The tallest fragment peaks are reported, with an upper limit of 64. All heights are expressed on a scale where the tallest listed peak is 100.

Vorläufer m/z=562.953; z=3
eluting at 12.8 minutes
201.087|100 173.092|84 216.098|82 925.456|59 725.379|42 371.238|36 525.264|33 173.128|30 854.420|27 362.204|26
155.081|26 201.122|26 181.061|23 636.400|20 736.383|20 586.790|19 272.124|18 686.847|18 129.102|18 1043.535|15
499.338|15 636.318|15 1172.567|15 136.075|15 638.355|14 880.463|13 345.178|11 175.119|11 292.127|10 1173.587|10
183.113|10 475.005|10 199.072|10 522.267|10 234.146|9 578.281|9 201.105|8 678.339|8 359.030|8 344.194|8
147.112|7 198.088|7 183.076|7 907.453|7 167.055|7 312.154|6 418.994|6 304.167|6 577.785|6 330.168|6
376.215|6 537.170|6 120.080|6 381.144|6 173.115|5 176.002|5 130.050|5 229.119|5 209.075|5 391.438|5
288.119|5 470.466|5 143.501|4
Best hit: SQVTVEYEDHKPVR
Estimated probability: 99%
Chemical formula: C73H115N21O25
Calculated monoisotopic mass: 1685.8373 Da
Matched intensity: 34%
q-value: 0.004
Protein: S-adenosylmethionine synthase (metK, A0A1V6M3C9)
Protein's organism: Candidatus Brocadia
Precursor neutral mass: 1685.837 Da
Residues the ladder does not order: S1-Q2, P12-V13
Fragment ions:
136.075	imm(Y)
175.119	y1
198.088	b2-H2O
199.072	b2-NH3
216.098	b2
312.154	int TVE-H2O
330.168	int TVE
371.238	y3
376.215	y6 2+
499.338	y4
522.267	y8 2+
577.785	y9-H2O 2+
578.281	y9-NH3 2+
586.790	y9 2+
636.318	y10 2+
636.400	y5
678.339	y11-NH3 2+
686.847	y11 2+
736.383	y12 2+
880.463	y7
1043.535	y8
1172.567	y9

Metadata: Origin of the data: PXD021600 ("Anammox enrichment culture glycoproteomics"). Species listed for the study: Candidatus Kuenenia stuttgartensis and Candidatus Brocadia sapporoensis. The sample: material: enrichment culture biomass. Digest: trypsin. Run on Q Exactive, fragmented with HCD.